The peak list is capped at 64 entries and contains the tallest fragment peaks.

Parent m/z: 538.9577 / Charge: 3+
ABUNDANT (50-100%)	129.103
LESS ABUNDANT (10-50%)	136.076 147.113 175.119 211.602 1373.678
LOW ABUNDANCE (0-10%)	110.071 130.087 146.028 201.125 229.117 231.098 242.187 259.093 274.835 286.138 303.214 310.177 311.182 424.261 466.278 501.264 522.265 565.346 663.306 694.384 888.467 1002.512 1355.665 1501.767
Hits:
#1 IKEELNGHEVYKR 0.99
Mods: none
Precursor error: -0.8 ppm
Measured neutral mass: 1613.851 Da
Fragment assignments: 175.12 = y1 | 1373.68 = y11 | 136.08 = imm(Y) | 565.35 = y4 | 110.07 = imm(H) | 1501.77 = y12 | 1355.67 = y11-18 | 694.38 = y5 | 242.19 = b2 | 466.28 = y3 | 888.47 = y7 | 1002.51 = y8 | 303.21 = y2 | 501.26 = y12^3+

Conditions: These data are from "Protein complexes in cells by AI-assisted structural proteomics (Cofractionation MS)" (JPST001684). In terms of species, the sample is from Bacillus subtilis subsp. subtilis str. 168. The sample: strain: 168. Peptides were produced with trypsin as the protease. Spectra were acquired on Q Exactive.